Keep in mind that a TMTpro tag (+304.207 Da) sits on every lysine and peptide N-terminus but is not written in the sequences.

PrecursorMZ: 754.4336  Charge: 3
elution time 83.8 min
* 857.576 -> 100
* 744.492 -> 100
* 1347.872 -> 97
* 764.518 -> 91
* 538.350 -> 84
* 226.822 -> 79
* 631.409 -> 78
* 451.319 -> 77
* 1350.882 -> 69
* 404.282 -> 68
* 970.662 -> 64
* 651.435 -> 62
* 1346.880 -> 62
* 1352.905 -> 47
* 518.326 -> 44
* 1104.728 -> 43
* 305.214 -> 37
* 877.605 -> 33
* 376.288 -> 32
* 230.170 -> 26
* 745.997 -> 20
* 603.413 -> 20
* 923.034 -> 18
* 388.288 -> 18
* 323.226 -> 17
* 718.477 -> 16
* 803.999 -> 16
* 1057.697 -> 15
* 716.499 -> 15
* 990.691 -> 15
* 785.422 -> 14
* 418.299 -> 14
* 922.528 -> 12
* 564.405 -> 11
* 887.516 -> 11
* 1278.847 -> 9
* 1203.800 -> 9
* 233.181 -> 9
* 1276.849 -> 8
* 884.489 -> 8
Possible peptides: {"YVM(+15.99)AVFTGSPGIGPLK": "high"}
Chemical formula: C93[13C]14H171N19[15N]4O27S
Cleavages seen: 5 of 15
Order taken from the database: Y1-A4, F6-I12, G13-P14
Labelled peaks: 305.214 [cleaved tag], 451.319 [y1+], 564.405 [y2+], 718.477 [y4+], 785.422 [b4+], 884.489 [b5+]
Probably co-isolated: VNLILISK, charge 2, m/z 754.51; its peaks: 518.326 [b2+], 538.350 [y2+], 631.409 [b3+], 651.435 [y3+], 744.492 [b4+], 764.518 [y4+], 857.576 [b5+], 877.605 [y5+], 970.662 [b6+], 990.691 [y6+], 1057.697 [b7+], 1104.728 [y7+]

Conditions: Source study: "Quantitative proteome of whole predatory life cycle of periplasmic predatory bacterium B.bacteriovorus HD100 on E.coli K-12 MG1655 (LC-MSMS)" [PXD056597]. The origin of the sample is Bdellovibrio bacteriovorus HD100. Sample details: strain: HD100 and K-12 MG1655; material: cell pellet; genotype: wild type; medium: Ca/HEPES buffer. Enzymatic digestion was performed using trypsin. Measurements were performed with Orbitrap Fusion Lumos as the instrument.